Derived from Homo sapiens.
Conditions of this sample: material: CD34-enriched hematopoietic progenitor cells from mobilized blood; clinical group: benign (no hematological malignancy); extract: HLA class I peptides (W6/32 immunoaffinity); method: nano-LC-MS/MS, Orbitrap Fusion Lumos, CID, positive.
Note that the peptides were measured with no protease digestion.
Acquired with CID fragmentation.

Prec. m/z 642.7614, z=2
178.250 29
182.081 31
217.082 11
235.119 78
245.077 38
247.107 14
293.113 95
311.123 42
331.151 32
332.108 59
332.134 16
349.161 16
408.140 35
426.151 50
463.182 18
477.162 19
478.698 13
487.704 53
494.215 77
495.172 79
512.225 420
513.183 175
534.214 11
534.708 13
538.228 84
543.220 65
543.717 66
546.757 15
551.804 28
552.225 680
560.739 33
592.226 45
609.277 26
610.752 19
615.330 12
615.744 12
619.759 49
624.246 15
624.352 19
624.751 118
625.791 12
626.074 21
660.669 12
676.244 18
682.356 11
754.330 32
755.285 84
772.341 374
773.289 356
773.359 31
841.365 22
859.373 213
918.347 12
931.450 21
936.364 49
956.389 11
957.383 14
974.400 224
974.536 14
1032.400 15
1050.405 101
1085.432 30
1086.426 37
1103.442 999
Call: HPNYPYSDEY (confidence 99%)
Mods: none
Theoretical neutral mass: 1283.5095 Da
Matched intensity: 83%
Backbone bonds with an ion: 8 of 9
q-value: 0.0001
Taxon: Homo sapiens
Precursor neutral mass: 1283.508 Da
Order not fixed by the main ion series: H1-P2
Peak labels: 182.081 is y1, 217.082 is internal DE-CO, 235.119 is b2, 245.077 is internal DE, 293.113 is y2-H2O, 311.123 is y2, 331.151 is b3-H2O, 332.108 is internal SDE, 332.134 is b3-NH3, 349.161 is b3, 408.140 is y3-H2O, 426.151 is y3, 463.182 is internal PYSD, 478.698 is b8-H2O++, 487.704 is b8++, 494.215 is b4-H2O, 495.172 is y4-H2O, 512.225 is b4, 513.183 is y4, 538.228 is internal NYPY, 543.220 is b9-H2O++, 543.717 is b9-NH3++, 552.225 is b9++, 592.226 is internal PYSDE, 609.277 is b5, 676.244 is y5, 754.330 is b6-H2O, 755.285 is y6-H2O, 772.341 is b6, 841.365 is b7-H2O, 859.373 is b7, 918.347 is y7-H2O, 936.364 is y7, 956.389 is b8-H2O, 974.400 is b8, 1032.400 is y8-H2O, 1050.405 is y8, 1085.432 is b9-H2O, 1086.426 is b9-NH3, 1103.442 is b9